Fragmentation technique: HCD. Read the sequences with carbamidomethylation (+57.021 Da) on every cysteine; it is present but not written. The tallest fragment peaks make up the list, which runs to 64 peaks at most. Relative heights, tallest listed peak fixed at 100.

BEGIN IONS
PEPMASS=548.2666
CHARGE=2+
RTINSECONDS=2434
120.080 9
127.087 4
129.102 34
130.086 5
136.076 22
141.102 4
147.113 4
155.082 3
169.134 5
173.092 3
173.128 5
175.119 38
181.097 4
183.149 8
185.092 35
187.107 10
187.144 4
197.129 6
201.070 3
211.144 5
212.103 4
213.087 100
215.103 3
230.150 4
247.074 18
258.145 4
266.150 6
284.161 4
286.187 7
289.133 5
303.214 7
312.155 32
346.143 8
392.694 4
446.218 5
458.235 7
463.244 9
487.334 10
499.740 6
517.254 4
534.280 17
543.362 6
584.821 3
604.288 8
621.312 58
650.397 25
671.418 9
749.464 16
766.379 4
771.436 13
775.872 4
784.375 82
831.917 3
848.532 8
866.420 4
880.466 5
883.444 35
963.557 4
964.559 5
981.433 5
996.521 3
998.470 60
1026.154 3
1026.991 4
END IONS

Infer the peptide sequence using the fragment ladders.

At charge 2+, a precursor m/z of 548.2666 gives a neutral mass of 1094.519 Da.

From a start of water plus a proton (19.018), the y ions read from the C-terminal end:
y1 175.119: +156.101 = R
y2 303.214: +128.095 = K
y3 463.244: +160.030 = C(+57.02)
y4 534.280: +71.036 = A
y5 621.312: +87.032 = S
y6 784.375: +163.063 = Y
y7 883.444: +99.069 = V
y8 998.470: +115.026 = D
MH+ exceeds the last y ion by 97.06, corresponding to P

b series from the N-terminal end, starting value H+ (1.007):
b2 213.087: +212.080 = a gap consistent with D + P
b3 312.155: +99.068 = V

Spectrum assigned to PDVYSACKR (calc. 1094.518 Da).

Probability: 99%
Interpreted peaks: 175.119 = y1+ +R, 303.214 = y2+ +K, 463.244 = y3+ +C, 534.280 = y4+ +A, 621.312 = y5+ +S, 784.375 = y6+ +Y, 392.694 = y6++, 883.444 = y7+ +V, 998.470 = y8+ +D, 499.740 = y8++, 213.087 = b2+ +PD, 312.155 = b3+ +V, 286.187 = y2-NH3+, 446.218 = y3-NH3+, 517.254 = y4-NH3+, 604.288 = y5-NH3+, 866.420 = y7-NH3+, 185.092 = a2+, 284.161 = a3+, 187.107 = internal-DV-CO, 215.103 = internal-DV, 289.133 = internal-CK, 136.076 = immonium Y
Probably mixed in: MDVVYALKR (2+, m/z 547.80): 247.074 = b2+, 346.143 = b3+, 487.334 = y4+, 650.397 = y5+, 749.464 = y6+, 848.532 = y7+, 963.557 = y8+